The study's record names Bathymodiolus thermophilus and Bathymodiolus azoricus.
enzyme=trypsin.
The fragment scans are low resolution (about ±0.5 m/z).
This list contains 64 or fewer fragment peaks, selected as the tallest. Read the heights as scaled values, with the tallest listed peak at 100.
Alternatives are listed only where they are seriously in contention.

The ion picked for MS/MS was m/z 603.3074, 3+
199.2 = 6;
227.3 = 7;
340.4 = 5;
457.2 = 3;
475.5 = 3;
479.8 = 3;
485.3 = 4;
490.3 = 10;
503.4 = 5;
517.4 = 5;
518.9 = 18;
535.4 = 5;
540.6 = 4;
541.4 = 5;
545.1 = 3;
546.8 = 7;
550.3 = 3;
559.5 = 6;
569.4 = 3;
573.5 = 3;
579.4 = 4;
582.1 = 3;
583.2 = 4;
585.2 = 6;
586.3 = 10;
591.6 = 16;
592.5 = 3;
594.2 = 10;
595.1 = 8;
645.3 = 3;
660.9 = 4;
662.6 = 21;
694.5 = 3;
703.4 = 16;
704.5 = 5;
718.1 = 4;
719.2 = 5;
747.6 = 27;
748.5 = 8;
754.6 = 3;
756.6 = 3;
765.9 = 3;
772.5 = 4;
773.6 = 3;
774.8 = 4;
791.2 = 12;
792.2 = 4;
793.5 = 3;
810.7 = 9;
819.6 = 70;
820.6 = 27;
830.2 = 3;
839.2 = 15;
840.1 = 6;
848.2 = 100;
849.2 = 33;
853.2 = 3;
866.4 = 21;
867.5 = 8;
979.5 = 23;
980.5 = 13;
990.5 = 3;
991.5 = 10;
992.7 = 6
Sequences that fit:
- LGGSGIDGDDKVDFTAIK: high
Modifications: none | Precursor error: +0.2 ppm | Share of listed intensity explained: 44% | Cleavages seen: 10 of 17 | Measured neutral mass: 1806.900 Da | Order taken from the database: G5-I6, D7-D9, D10-K11, F14-A16, I17-K18
Peaks accounted for:
| m/z | ion |
|---|---|
| 485.3 | b(6) |
| 518.9 | y(9)^2 |
| 579.4 | y(5) |
| 662.6 | y(12)^2 |
| 694.5 | y(6) |
| 747.6 | y(14)^2 |
| 772.5 | b(9) |
| 773.6 | b(9) iso1 |
| 774.8 | b(16)^2 |
| 791.2 | y(15)^2 |
| 793.5 | y(7) |
| 819.6 | y(16)^2 |
| 839.2 | y(17)-H2O^2 |
| 848.2 | y(17)^2 |